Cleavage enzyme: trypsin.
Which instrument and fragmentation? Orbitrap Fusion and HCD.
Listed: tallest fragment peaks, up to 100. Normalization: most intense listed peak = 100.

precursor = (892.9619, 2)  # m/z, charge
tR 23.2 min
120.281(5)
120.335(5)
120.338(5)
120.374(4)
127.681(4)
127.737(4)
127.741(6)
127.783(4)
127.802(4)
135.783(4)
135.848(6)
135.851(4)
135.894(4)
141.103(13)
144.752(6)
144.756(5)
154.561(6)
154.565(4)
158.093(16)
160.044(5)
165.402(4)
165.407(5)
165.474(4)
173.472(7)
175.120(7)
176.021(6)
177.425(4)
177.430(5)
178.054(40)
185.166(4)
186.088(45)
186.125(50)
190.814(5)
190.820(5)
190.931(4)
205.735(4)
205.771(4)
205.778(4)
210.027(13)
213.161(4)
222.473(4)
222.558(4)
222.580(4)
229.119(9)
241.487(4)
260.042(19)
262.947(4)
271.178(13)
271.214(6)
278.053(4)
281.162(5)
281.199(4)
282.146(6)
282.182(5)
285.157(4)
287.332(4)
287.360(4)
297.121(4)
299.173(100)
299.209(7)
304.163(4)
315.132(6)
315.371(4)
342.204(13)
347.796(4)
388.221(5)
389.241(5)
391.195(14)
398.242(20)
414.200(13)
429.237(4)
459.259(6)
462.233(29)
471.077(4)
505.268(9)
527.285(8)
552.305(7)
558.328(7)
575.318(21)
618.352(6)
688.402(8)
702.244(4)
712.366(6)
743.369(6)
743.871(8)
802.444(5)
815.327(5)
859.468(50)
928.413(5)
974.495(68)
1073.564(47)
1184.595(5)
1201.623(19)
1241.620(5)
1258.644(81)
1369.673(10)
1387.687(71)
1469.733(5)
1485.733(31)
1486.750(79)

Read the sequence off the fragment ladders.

A neutral mass of 1783.909 Da follows from the precursor at m/z 892.9619 with charge 2+.

The y-ion series, read from the C-terminus, with a start of 19.018 (water plus a proton):
y1 175.120: +156.102 = R
y2 304.163: +129.043 = E
y3 391.195: +87.032 = S
y4 462.233: +71.038 = A
y5 575.318: +113.085 = L/I
y6 688.402: +113.084 = L/I
y7 802.444: +114.042 = N
y8 859.468: +57.024 = G
y9 974.495: +115.027 = D
y10 1073.564: +99.069 = V
y11 1201.623: +128.059 = Q
y12 1258.644: +57.021 = G
y13 1387.687: +129.043 = E
y14 1486.750: +99.063 = V
Intact peptide (MH+) less the final y ion: 298.17 = a gap that this step does not resolve

b series (read from the N-terminus; start 1.007, a proton):
b2 186.088: +185.081 = a gap consistent with A + N, or G + Q
b3 299.173: +113.085 = L/I
b4 398.242: +99.069 = V
b5 527.285: +129.043 = E
b7 712.366: +185.081 = a gap consistent with A + N, or G + Q

From these steps alone: (185.081 Da)LVEGQVDGNLLASER. Each L may be isoleucine.

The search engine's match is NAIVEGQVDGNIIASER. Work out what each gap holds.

185.081: NA, 185.080 by calculation
Calculated mass 1783.906 Da; observed 1783.909 Da.

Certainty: firm
Fragment annotation:
m/z 299.173: b3+
m/z 1258.644: y12+
m/z 1486.750: y14+
m/z 1387.687: y13+
m/z 974.495: y9+
m/z 859.468: y8+
m/z 1073.564: y10+
m/z 186.088: b2+
m/z 462.233: y4+
m/z 575.318: y5+
m/z 398.242: b4+
m/z 1201.623: y11+
m/z 158.093: a2+
m/z 391.195: y3+
m/z 414.200: int VEGQ
m/z 271.178: a3+
m/z 342.204: int IVE
m/z 1369.673: y13-H2O+
m/z 229.119: int VE
m/z 527.285: b5+
m/z 688.402: y6+
m/z 175.120: y1+
m/z 712.366: b7+
m/z 315.132: int EGQ
m/z 282.146: b3-NH3+
m/z 1241.620: y12-NH3+
m/z 1184.595: y11-NH3+
m/z 281.162: b3-H2O+
m/z 802.444: y7+
m/z 1469.733: y14-NH3+
m/z 297.121: int EGQ-H2O
m/z 185.166: int IV-CO
m/z 304.163: y2+
m/z 213.161: int IV
m/z 285.157: int GQV